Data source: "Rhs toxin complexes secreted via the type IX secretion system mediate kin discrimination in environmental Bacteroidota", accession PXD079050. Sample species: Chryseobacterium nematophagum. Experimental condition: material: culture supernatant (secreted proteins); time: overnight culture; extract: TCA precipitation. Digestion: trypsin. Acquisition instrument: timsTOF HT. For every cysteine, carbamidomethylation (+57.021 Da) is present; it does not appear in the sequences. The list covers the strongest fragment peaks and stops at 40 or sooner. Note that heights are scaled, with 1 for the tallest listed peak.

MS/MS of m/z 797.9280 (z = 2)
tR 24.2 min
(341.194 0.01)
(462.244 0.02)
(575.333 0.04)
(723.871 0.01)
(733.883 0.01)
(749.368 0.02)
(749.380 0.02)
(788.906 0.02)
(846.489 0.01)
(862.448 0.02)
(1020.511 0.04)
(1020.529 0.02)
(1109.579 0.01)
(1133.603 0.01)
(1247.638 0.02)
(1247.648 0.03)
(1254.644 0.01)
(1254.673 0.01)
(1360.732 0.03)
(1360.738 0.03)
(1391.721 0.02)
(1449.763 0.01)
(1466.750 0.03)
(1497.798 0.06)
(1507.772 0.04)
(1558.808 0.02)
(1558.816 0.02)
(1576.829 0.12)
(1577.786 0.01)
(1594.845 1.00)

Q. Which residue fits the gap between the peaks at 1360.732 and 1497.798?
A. Subtraction gives 137.066, which matches the residue mass of histidine (H) (137.059).

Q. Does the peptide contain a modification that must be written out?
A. No.

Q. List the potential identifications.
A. PHLNIGTIGHVDHGK
Certainty: 0.99

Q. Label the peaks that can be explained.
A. 1594.845 precursor, 1497.798 y(14), 575.333 b(5), 1360.732 y(13), 1247.648 y(12), 1391.721 b(13), 462.244 b(4), 1020.529 y(10), 788.906 precursor-18^2, 749.368 y(7), 862.448 y(8), 341.194 y(3), 1254.673 b(12), 846.489 b(8), 1133.603 y(11)

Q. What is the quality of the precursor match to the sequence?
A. A theoretical m/z of 797.9261 puts the error at +2.4 ppm.

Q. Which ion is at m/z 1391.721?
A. The peak at m/z 1391.721 belongs to b(13), i.e. the first 13 residues (PHLNIGTIGHVDH), charge 1+.

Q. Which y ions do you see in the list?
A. y3, y7, y8, y10, y11, y12, y13 and y14.

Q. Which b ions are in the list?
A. b4, b5, b8, b12 and b13.